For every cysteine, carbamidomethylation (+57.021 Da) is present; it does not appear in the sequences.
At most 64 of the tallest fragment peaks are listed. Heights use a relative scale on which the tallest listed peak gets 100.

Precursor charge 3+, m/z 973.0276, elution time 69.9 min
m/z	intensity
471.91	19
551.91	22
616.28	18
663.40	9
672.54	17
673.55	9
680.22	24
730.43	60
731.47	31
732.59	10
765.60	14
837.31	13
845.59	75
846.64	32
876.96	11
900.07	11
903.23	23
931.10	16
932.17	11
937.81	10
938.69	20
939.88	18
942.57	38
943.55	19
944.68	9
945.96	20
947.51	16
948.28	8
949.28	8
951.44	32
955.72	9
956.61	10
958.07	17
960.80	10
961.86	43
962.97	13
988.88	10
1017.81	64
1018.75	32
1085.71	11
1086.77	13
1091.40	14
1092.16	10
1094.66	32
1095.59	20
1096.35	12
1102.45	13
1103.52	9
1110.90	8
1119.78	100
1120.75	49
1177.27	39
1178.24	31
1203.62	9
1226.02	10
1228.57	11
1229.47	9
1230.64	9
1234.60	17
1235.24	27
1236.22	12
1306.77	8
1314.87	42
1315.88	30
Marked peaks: y9++ at 471.91, y10++ at 551.91, y12++ at 672.54, b5+ at 680.22, y7+ at 730.43, y7+ isotope at 731.47, y14++ at 765.60, y8+ or y15++ at 845.59, y24+++ at 876.96, y16++ at 903.23, y17++ at 938.69, y9+ at 942.57, y9+ isotope at 943.55, y19++ at 1017.81, y20++ at 1091.40, b19++ at 1094.66, y10+ at 1102.45, y10+ isotope at 1103.52, y21++ at 1119.78, y22++ at 1177.27, b11+ at 1228.57, b11+ isotope at 1229.47, y23++ at 1234.60, y24++ at 1314.87
Possible identities:
1) CECDDGFTGADCGELKCPN[Deamidated]GCSGHGR, probable, 90%
Monoisotopic mass: 2916.0626 Da | Error: -0.6 ppm | Matched intensity: 53% | Backbone bonds with an ion: 14 of 25 | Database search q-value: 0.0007 | Protein match: Tenascin (TNC, P24821)

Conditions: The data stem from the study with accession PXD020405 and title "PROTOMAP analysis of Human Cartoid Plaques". Species sampled: Homo sapiens. Digestion enzyme: trypsin. For these spectra the fragmentation method was CID. MS2 resolution: low (0.5 m/z tolerance).